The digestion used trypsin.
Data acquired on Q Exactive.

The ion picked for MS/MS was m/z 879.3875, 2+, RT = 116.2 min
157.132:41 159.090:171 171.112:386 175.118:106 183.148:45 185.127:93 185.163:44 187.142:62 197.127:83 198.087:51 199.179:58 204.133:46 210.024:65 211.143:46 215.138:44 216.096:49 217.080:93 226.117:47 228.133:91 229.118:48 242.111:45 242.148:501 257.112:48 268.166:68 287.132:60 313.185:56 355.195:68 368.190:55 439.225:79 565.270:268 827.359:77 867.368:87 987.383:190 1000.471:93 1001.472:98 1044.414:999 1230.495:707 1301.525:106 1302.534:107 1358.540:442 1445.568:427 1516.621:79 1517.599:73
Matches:
* LSQAGAWGC[Carbamidomethyl]FDEFNR | good, 90%
* LQSAGAWGC[Carbamidomethyl]FDEFNR | speculative, 10%
The order of two neighbouring residues is in doubt.
PTMs: carbamidomethylation on C9 | Molecular formula: C77H108N22O24S | Precursor mass error: -1.3 ppm | Cleavages seen: 8 of 14 | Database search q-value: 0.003 | Measured neutral mass: 1756.760 Da
Fragment ions for the first candidate:
159.09 → imm W
175.12 → y1
198.09 → internal SQ-H2O
216.10 → internal SQ
287.13 → internal SQA
439.23 → b5-H2O
565.27 → y4
827.36 → y6
987.38 → y7
1044.41 → y8
1230.50 → y9
1301.53 → y10
1302.53 → y10 isotope
1358.54 → y11